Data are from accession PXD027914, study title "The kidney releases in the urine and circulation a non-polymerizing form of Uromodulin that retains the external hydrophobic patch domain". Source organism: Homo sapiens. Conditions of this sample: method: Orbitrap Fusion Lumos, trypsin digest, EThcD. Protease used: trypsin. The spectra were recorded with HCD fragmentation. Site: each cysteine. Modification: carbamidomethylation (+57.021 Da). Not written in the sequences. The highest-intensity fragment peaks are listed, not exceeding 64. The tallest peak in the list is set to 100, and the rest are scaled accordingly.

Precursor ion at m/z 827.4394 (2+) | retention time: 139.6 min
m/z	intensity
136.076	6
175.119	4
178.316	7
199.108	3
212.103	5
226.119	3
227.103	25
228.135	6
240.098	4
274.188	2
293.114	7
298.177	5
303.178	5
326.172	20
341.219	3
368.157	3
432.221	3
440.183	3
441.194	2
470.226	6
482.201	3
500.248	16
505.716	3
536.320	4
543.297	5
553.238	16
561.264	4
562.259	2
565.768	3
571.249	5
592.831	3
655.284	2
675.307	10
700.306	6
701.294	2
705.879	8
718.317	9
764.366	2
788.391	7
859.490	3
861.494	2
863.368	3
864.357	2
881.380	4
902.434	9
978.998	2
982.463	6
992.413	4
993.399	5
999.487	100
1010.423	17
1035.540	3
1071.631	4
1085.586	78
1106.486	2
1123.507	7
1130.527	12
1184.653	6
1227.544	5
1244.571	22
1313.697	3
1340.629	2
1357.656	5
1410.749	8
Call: [+43.0058]-SLPEVPETIELEVR [fairly high]
Modifications: carbamylation on the N-terminus
Formula: C72H120N18O26
Explained intensity: 27%
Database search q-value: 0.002
From protein: Basement membrane-specific heparan sulfate proteoglycan core protein (HSPG2, P98160)
Protein positions: 4222-4235
Protein's organism: Homo sapiens
Observed mass: 1652.864 Da
Matched peaks: y1 175.119, b2-H2O 226.119, y2 274.188, internal-PEV 326.172, b4 470.226, y9²⁺ 543.297, y10²⁺ 592.831, y12²⁺ 705.879, y7 859.490, y9 1085.586, y10 1184.653, y11 1313.697, y12 1410.749